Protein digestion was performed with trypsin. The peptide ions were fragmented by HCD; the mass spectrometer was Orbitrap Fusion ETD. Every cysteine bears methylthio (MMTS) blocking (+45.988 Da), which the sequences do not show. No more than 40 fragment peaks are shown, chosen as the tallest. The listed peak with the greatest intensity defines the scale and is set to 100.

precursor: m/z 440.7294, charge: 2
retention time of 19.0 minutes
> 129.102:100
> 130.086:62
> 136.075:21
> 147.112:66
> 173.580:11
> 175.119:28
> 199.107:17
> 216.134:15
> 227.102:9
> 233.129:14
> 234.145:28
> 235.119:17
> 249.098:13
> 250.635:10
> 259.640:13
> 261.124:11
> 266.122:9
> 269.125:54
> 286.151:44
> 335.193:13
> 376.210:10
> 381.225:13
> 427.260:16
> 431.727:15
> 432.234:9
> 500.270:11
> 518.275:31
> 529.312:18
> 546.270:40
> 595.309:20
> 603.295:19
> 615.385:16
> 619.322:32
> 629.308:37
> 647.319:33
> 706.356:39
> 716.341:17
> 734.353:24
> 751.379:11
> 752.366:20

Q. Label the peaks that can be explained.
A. 147.112 y1, 234.145 y2, 335.193 y3, 595.309 y5, 376.210 y6²⁺, 286.151 b2, 546.270 b4, 647.319 b5, 734.353 b6, 129.102 y1-H2O, 130.086 y1-NH3, 216.134 y2-H2O, 269.125 b2-NH3, 629.308 b5-H2O, 716.341 b6-H2O, 518.275 a4, 619.322 a5, 706.356 a6, 431.727 parent-H2O²⁺, 233.129 PY-CO internal, 261.124 PY internal, 136.075 imm Y

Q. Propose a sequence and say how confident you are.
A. ERPYTSK
Estimated confidence: almost certain, 98%